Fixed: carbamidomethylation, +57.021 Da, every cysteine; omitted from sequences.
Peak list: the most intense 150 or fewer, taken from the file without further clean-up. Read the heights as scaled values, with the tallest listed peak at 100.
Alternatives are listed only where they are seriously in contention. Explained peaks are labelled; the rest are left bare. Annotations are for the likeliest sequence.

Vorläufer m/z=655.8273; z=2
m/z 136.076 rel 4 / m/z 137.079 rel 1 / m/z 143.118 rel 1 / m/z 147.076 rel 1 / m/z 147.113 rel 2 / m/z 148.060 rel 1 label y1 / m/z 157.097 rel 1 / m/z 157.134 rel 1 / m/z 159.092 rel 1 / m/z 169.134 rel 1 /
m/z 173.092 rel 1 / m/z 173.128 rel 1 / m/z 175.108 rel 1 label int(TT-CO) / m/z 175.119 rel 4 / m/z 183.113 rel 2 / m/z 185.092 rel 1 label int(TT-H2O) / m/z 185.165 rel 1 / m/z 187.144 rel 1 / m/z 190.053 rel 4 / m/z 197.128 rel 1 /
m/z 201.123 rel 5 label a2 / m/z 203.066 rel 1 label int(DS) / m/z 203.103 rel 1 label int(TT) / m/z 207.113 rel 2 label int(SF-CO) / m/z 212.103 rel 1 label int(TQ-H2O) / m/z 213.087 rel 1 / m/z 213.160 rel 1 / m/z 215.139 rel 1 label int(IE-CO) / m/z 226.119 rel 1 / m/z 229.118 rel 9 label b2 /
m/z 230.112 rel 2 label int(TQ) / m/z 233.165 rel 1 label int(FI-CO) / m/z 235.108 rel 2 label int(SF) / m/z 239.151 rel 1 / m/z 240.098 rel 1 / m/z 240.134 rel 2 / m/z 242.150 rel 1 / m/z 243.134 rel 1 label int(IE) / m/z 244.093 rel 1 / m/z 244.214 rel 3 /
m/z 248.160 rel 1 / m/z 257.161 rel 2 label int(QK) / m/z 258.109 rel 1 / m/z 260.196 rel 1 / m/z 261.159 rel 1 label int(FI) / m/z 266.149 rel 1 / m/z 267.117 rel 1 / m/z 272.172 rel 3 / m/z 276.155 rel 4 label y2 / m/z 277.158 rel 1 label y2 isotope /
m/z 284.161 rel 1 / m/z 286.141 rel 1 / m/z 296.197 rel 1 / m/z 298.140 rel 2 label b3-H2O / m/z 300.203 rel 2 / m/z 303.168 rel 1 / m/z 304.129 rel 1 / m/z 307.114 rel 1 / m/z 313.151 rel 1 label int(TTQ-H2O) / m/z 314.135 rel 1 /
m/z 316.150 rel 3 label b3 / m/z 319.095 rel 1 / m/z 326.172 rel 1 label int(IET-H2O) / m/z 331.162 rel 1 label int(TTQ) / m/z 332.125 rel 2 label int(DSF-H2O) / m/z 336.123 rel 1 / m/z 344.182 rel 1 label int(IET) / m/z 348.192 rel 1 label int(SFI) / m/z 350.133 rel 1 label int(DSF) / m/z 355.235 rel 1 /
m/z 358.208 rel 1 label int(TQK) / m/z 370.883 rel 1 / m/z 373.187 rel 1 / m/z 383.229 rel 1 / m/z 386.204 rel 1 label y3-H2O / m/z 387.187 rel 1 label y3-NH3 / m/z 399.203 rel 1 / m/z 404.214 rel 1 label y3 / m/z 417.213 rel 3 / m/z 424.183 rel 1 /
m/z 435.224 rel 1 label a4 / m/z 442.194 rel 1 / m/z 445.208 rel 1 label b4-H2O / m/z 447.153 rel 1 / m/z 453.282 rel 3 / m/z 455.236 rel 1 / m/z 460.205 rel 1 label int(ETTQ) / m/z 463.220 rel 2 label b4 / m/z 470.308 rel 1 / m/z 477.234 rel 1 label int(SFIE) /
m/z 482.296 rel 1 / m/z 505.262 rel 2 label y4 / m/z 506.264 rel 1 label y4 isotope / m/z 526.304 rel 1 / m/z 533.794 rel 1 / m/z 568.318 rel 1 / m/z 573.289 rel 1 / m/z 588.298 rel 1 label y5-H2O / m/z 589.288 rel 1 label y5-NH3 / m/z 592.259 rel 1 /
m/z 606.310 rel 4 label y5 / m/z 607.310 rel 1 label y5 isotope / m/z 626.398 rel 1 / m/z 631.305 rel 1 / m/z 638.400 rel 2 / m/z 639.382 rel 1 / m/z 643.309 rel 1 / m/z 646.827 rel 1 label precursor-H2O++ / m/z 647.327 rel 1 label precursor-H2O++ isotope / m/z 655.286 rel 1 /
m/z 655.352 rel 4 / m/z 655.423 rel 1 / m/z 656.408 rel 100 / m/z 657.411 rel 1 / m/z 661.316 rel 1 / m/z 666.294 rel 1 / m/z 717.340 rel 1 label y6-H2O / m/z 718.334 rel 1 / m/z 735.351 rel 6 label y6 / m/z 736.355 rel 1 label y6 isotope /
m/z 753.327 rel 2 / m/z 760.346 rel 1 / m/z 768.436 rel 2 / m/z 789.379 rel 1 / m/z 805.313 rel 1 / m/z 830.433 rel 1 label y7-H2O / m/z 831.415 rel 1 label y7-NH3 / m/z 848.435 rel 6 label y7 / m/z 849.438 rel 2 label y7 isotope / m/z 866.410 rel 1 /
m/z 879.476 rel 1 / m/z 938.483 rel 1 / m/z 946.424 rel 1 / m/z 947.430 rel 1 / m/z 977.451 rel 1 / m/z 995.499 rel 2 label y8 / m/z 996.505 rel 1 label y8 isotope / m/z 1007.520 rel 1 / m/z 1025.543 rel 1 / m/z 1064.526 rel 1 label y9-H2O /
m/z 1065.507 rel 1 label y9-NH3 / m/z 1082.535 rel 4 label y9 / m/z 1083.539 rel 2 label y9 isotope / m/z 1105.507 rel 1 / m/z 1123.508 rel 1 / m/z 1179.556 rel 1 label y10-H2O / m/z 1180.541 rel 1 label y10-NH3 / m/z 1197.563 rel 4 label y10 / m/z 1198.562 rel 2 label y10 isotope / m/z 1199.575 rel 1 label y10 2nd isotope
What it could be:
- IDSFIETTQKE [very strong, 99%]
Chemical formula: C57H91N13O22 | Precursor mass error: -0.1 ppm | Matched intensity: 35% | Bonds covered: 10 of 10 | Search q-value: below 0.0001 | Source protein: Uncharacterized protein (EHI_167700, C4M7Z1) | Residues: 1012-1022 | Measured neutral mass: 1309.640 Da | Order not shown by the fragments: none

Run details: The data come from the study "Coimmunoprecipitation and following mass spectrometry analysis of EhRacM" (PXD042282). Source species: Entamoeba histolytica HM-1:IMSS. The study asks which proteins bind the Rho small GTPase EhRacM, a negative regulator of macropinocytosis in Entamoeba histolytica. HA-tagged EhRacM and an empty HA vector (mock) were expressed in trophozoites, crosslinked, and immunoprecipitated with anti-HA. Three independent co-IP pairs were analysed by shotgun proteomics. Experimental condition: strain: HM-1:IMSS; material: trophozoites; genotype: HA-EhRacM overexpression; treatment: DSP crosslinking; medium: BIS medium; extract: anti-HA co-immunoprecipitation eluate. The enzyme used for digestion was trypsin. MS instrument: Orbitrap Fusion Lumos.